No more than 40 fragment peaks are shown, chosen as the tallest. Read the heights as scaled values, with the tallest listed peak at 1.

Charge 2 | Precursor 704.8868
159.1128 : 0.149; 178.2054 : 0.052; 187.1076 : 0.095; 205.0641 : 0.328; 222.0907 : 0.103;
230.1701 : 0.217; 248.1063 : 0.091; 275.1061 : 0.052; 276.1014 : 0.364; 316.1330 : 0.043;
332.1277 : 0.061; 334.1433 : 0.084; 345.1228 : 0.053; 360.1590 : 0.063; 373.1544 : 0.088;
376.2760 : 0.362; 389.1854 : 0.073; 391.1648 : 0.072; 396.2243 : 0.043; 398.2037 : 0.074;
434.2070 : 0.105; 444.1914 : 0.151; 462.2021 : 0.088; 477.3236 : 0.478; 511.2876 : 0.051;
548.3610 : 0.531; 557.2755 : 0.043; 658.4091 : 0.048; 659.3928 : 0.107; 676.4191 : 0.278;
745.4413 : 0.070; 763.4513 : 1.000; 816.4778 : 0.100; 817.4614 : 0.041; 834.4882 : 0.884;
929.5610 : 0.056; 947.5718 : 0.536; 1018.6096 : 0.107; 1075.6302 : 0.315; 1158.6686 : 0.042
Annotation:
| m/z | ion |
|---|---|
| 376.2760 | y1 |
| 477.3236 | y2 |
| 548.3610 | y3 |
| 676.4191 | y4 |
| 763.4513 | y5 |
| 834.4882 | y6 |
| 947.5718 | y7 |
| 1018.6096 | y8 |
| 1075.6302 | y9 |
| 187.1076 | b2 |
| 334.1433 | b3 |
| 391.1648 | b4 |
| 462.2021 | b5 |
| 658.4091 | y4-H2O |
| 659.3928 | y4-NH3 |
| 745.4413 | y5-H2O |
| 816.4778 | y6-H2O |
| 817.4614 | y6-NH3 |
| 929.5610 | y7-H2O |
| 1158.6686 | y10-CH4SO |
| 316.1330 | b3-H2O |
| 373.1544 | b4-H2O |
| 398.2037 | b5-CH4SO |
| 444.1914 | b5-H2O |
| 511.2876 | b6-CH4SO |
| 557.2755 | b6-H2O |
| 159.1128 | a2 |
| 434.2070 | a5 |
| 205.0641 | int M[Oxidation]G |
| 276.1014 | int M[Oxidation]GA |
| 389.1854 | int M[Oxidation]GAL |
| 230.1701 | tag ion |
Peptide call: SVM[Oxidation]GALASQATK[TMT6plex] (0.99)
Modifications: oxidation on M3 and a TMT 6/10/11-plex tag on K12 | Cleavages seen: 10 of 11 | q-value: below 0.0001 | Protein's organism: Mus musculus | Observed mass: 1407.759 Da

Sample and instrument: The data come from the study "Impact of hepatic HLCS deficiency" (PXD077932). Sample species: Mus musculus. Sample details: run type: fraction series; material: liver; genotype: Hlcs floxed; time: 24 h fasted; tmt mix: eGFP-injected control and iCre-injected Hlcs liver knockout; fraction: 20. Protease: trypsin. The peptide ions were fragmented by HCD; the mass spectrometer was Orbitrap Fusion Lumos.